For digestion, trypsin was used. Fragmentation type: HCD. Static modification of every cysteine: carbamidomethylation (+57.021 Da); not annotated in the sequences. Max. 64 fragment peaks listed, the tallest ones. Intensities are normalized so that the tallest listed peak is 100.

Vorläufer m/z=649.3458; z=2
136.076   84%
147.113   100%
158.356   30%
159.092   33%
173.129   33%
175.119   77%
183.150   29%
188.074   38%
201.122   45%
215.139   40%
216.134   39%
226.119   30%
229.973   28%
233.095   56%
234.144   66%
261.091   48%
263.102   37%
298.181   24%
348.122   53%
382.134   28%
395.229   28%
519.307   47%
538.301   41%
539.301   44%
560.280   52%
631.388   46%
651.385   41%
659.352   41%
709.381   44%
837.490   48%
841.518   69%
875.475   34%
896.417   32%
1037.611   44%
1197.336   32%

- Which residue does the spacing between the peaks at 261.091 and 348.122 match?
  Spacing 87.031 -> serine (S), residue mass 87.032.

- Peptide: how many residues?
  Number of residues: 11.

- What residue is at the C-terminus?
  It is lysine (K).

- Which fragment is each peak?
  147.113 -> y1 +K, 234.144 -> y2 +S, 709.381 -> y6, 837.490 -> y7 +K, 1037.611 -> y9 +SL, 519.307 -> y9++, 261.091 -> b2 +ME, 348.122 -> b3 +S, 216.134 -> y2-H2O, 233.095 -> a2

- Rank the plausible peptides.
  MESLKTNFLSK
Assignment confidence: 99%

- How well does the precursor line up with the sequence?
  +1.8 ppm, based on a calculated m/z of 649.3447.

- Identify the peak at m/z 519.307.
  The signal at m/z 519.307 corresponds to y9++, namely the last 9 residues (SLKTNFLSK), charge 2+.

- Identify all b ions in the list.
  b2 and b3.